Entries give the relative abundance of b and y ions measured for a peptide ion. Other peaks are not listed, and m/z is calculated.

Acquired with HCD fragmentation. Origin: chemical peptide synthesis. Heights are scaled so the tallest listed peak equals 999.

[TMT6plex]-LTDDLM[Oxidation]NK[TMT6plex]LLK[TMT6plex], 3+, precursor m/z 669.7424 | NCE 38
```text
674.356,999 (b4)
376.276,802 (y1)
559.329,676 (b3)
343.254,549 (b1)
489.360,520 (y2)
602.444,324 (y3)
537.376,295 (y5++)
444.302,211 (b2)
667.436,197 (y7++)
787.440,183 (b5)
480.355,155 (y4++)
724.949,113 (y8++)
703.392,84 (b8++)
816.476,84 (b10++)
832.987,84 (y10++)
759.934,70 (b9++)
610.894,42 (y6++)
782.463,42 (y9++)
1073.745,28 (y5)
```

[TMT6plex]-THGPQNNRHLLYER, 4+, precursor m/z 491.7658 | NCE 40
```text
175.119,999 (y1)
234.642,609 (b2++)
331.218,599 (b1)
580.309,360 (y4)
467.225,300 (y3)
525.298,270 (b3)
468.277,250 (b2)
693.393,240 (y5)
720.379,230 (y11++)
830.452,220 (y6)
671.852,180 (y10++)
607.823,170 (y9++)
636.331,160 (b9++)
567.802,130 (b8++)
748.889,110 (y12++)
263.153,100 (b3++)
550.802,80 (y8++)
304.162,60 (y2)
375.708,60 (b5++)
378.870,60 (b8+++)
415.730,50 (y6++)
```

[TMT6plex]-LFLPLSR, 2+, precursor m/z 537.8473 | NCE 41
```text
603.407,999 (b3)
490.323,749 (b2)
175.119,559 (y1)
343.254,370 (b1)
732.440,290 (y6)
472.288,270 (y4)
585.372,120 (y5)
813.544,90 (b5)
262.151,70 (y2)
700.460,50 (b4)
375.235,20 (y3)
```

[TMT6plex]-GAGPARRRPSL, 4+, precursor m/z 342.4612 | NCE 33
```text
287.192,999 (b1)
415.250,809 (b3)
358.229,789 (b2)
337.205,200 (y9+++)
351.219,160 (b8+++)
412.581,110 (b10+++)
505.304,110 (y9++)
540.823,110 (y10++)
316.187,70 (y3)
370.224,70 (b6++)
428.267,60 (y7++)
448.275,60 (b7++)
476.794,60 (y8++)
360.884,50 (y10+++)
383.570,50 (b9+++)
132.102,40 (y1)
219.134,30 (y2)
262.168,30 (y6+++)
318.198,30 (y8+++)
583.340,30 (b5)
299.186,20 (b7+++)
472.288,20 (y4)
```

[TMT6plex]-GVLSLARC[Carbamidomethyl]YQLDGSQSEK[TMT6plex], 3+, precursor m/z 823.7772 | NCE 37
```text
803.435,999 (b12++)
864.462,739 (y6)
376.276,500 (y1)
386.260,260 (b2)
592.350,240 (y3)
586.376,200 (b4)
979.489,180 (y7)
287.192,160 (b1)
499.344,160 (b3)
689.379,140 (b10++)
463.803,120 (b7++)
505.318,120 (y2)
720.409,120 (y4)
770.497,120 (b6)
1092.573,120 (y8)
699.460,100 (b5)
807.441,100 (y5)
985.994,100 (y15++)
745.921,80 (b11++)
939.491,80 (b15++)
1042.536,80 (y16++)
625.350,60 (b9++)
875.461,60 (b14++)
983.007,40 (b16++)
```

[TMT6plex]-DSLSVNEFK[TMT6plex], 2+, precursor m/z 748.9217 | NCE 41
```text
632.345,999 (b4)
345.197,889 (b1)
432.229,889 (b2)
545.313,589 (b3)
376.276,559 (y1)
523.344,519 (y2)
845.457,390 (b6)
766.430,330 (y4)
731.414,260 (b5)
974.499,250 (b7)
652.387,180 (y3)
952.530,160 (y6)
865.498,90 (y5)
1152.646,60 (y8)
1121.568,50 (b8)
1065.614,40 (y7)
```

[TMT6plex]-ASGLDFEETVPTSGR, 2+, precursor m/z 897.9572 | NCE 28
```text
673.372,999 (b5)
1122.543,869 (y10)
517.273,579 (y5)
301.207,420 (b1)
1179.573,410 (b9)
1278.641,340 (b10)
1494.707,330 (y14)
1078.525,320 (b8)
717.389,300 (y7)
949.483,290 (b7)
846.432,250 (y8)
175.119,220 (y1)
388.239,210 (b2)
1237.570,200 (y11)
445.261,190 (b3)
558.345,190 (b4)
616.341,190 (y6)
820.440,170 (b6)
1407.675,170 (y13)
975.474,100 (y9)
1620.795,90 (b14)
319.172,80 (y3)
1350.654,70 (y12)
232.140,60 (y2)
1476.742,40 (b12)
420.220,30 (y4)
```

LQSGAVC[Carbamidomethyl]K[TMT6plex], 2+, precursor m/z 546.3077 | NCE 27
```text
850.465,999 (y6)
536.306,779 (y2)
242.150,679 (b2)
635.375,440 (y3)
763.433,270 (y5)
376.276,200 (y1)
329.182,190 (b3)
425.736,150 (y6++)
457.241,110 (b5)
489.766,100 (y7++)
706.412,100 (y4)
556.309,90 (b6)
386.203,70 (b4)
```

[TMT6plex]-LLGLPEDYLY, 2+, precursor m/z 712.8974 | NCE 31
```text
967.566,999 (b7)
626.444,889 (b4)
1130.630,410 (b8)
513.360,120 (b3)
295.165,80 (y2)
852.539,80 (b6)
456.338,60 (b2)
182.081,50 (y1)
343.254,50 (b1)
1243.714,30 (b9)
```

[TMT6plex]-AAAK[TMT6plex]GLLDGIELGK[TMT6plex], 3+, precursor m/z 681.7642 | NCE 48
```text
301.207,999 (b1)
433.297,929 (y2)
372.244,919 (b2)
429.284,609 (b5++)
443.282,589 (b3)
599.882,569 (b8++)
376.276,490 (y1)
546.381,490 (y3)
628.392,460 (b9++)
485.826,410 (b6++)
675.424,270 (y4)
845.529,260 (y6)
400.773,250 (b4++)
542.368,120 (b7++)
800.539,90 (b4)
857.561,80 (b5)
684.934,70 (b10++)
960.556,70 (y7)
1198.756,70 (b8)
749.456,60 (b11++)
970.645,50 (b6)
1073.640,30 (y8)
1243.746,20 (y10)
1255.777,20 (b9)
```

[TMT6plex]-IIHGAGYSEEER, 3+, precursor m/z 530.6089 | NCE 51
```text
343.254,999 (b1)
456.338,939 (b2)
175.119,310 (y1)
297.202,260 (b3++)
304.162,150 (y2)
325.713,150 (b4++)
649.279,70 (y5)
433.204,50 (y3)
389.742,30 (b6++)
562.247,30 (y4)
869.364,30 (y7)
361.232,20 (b5++)
593.397,20 (b3)
650.419,20 (b4)
997.422,20 (y9)
812.342,10 (y6)
940.401,10 (y8)
```

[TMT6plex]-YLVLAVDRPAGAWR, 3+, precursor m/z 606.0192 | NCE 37
```text
605.386,999 (b3)
657.347,874 (y6)
407.228,812 (y7++)
175.119,500 (y1)
718.470,437 (b4)
728.430,437 (b12++)
789.507,437 (b5)
506.318,375 (b2)
580.355,312 (b8++)
393.234,250 (b1)
712.412,250 (y13++)
821.469,250 (b13++)
1003.603,187 (b7)
329.177,125 (y6++)
560.294,125 (y5)
655.870,125 (y12++)
692.911,125 (b11++)
489.257,62 (y4)
813.448,62 (y7)
888.576,62 (b6)
```

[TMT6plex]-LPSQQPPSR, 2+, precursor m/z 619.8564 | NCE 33
```text
343.254,999 (b1)
896.458,646 (y8)
456.257,176 (y4)
783.456,176 (b5)
175.119,118 (y1)
448.733,59 (y8++)
655.398,59 (b4)
```